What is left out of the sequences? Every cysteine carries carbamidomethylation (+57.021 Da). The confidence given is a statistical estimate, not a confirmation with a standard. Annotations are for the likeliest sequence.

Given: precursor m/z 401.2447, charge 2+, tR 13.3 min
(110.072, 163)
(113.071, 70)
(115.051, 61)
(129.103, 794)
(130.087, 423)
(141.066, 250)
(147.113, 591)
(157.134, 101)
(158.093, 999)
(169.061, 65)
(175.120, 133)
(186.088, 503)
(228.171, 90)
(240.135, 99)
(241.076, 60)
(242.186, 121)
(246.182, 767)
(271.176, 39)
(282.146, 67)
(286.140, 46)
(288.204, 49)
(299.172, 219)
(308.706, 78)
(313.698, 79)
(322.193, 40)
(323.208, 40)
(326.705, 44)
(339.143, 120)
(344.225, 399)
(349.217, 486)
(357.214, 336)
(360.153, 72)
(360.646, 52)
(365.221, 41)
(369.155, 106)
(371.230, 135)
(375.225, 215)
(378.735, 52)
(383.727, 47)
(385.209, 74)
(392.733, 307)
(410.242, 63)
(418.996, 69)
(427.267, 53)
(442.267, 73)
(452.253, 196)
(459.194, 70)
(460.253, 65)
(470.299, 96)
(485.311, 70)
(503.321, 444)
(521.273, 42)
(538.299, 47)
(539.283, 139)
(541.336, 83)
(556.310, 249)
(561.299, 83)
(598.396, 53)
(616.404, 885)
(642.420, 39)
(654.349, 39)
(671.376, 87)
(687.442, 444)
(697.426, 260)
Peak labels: y1 +K 147.113, y2 +V 246.182, y3 +E 375.225, y4 +K 503.321, y5 +L 616.404, y5^2 308.706, y6 +A 687.442, y6^2 344.225, b2 +NA 186.088, b3 +L 299.172, b4 +K 427.267, b5 +E 556.310, y1-H2O 129.103, y1-NH3 130.087, y2-H2O 228.171, y3-H2O 357.214, y4-H2O 485.311, y5-H2O 598.396, b2-NH3 169.061, b3-NH3 282.146, b4-NH3 410.242, b5-H2O 538.299, b5-NH3 539.283, a2 158.093, a3 271.176, parent-NH3^2 392.733, int. LK 242.186, int. LKE 371.230, int. ALKE 442.267, int. LKEV 470.299
Best match: NALKEVK (99%)
Molecular formula: C35H64N10O11
Error: -0.9 ppm
Intensity explained: 73%
Measured neutral mass: 800.475 Da
Stretches of unproven order: none

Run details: The proteins were cleaved with trypsin. Instrument for these spectra: Q Exactive HF-X.